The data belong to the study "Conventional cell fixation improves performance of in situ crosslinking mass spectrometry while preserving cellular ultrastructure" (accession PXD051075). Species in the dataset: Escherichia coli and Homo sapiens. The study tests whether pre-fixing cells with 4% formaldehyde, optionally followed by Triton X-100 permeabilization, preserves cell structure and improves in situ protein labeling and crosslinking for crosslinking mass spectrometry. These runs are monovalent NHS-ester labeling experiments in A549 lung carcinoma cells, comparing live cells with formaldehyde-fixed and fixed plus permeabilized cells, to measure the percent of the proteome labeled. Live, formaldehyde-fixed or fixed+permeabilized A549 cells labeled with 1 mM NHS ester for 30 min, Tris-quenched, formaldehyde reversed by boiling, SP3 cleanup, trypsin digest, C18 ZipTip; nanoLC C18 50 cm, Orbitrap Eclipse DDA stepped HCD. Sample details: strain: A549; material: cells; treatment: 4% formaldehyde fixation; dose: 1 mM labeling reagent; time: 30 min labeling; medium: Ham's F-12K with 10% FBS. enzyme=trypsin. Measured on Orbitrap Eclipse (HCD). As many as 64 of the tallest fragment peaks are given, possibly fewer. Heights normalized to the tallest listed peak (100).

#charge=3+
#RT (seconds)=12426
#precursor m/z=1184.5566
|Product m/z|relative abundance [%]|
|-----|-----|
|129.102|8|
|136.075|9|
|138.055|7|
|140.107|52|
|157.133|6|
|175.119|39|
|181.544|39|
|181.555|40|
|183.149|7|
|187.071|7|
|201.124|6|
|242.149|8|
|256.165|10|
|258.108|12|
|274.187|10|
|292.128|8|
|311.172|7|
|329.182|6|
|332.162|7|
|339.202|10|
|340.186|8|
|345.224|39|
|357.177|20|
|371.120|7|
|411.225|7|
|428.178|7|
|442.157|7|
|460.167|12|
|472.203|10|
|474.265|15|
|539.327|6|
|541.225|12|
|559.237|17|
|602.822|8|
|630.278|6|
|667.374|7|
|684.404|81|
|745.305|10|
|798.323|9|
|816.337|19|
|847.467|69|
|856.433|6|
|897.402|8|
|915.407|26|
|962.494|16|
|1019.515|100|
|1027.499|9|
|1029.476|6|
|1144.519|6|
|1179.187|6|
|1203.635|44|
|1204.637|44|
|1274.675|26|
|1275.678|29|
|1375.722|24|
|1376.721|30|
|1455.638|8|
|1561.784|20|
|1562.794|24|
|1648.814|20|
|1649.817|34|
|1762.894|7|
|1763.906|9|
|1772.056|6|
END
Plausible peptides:
* AEGSDVANAVLDGADC[Carbamidomethyl]IMLSGETAK[Carbamidomethyl]GDYPLEAVR (confidence 90%)
Mods: carbamidomethylation on C16 and carbamidomethylation on K25 | Calculated monoisotopic mass: 3550.6556 Da | Mass error: -2.1 ppm | Intensity explained: 60% | Cleavages seen: 19 of 33 | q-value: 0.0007 | Protein's organism: Homo sapiens | Observed mass: 3550.648 Da
Explained peaks:
136.08	immonium Y
175.12	y1
187.07	EG internal
201.12	LS internal
258.11	b3
274.19	y2
332.16	MLS internal
340.19	PLE internal
345.22	y3
357.18	LDGA internal
411.23	PLEA internal
442.16	b5-H2O
460.17	b5
474.27	y4
541.23	b6-H2O
559.24	b6
602.82	y10 2+
630.28	b7
667.37	y6-NH3
684.40	y6
798.32	b9-NH3
847.47	y7
897.40	b10-NH3
962.49	y8
1019.52	y9
1027.50	b11
1204.64	y10
1275.68	y11
1376.72	y12
1562.79	y14
1649.82	y15
1762.89	y16
1763.91	y16 M+1